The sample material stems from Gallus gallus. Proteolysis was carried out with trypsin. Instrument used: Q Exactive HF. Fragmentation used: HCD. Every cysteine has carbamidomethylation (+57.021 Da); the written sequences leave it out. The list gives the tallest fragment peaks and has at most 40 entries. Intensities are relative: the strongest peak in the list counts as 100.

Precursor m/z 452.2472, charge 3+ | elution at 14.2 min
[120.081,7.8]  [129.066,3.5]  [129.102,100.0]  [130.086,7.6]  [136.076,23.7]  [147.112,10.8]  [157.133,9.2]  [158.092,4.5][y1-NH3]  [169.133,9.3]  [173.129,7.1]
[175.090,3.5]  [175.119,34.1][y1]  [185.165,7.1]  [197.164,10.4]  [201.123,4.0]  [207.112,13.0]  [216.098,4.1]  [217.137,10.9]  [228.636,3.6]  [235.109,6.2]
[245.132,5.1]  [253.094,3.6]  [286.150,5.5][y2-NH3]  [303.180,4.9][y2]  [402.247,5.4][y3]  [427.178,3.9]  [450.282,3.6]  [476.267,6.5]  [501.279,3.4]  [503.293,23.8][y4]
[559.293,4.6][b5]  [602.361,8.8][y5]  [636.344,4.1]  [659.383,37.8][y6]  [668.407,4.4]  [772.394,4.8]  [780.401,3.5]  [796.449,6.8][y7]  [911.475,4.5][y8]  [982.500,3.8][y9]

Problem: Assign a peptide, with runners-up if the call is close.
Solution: KLMADHGVTVQR, probability 0.99

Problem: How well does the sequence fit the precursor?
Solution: theoretical_mz=452.2468; error=+0.8 ppm.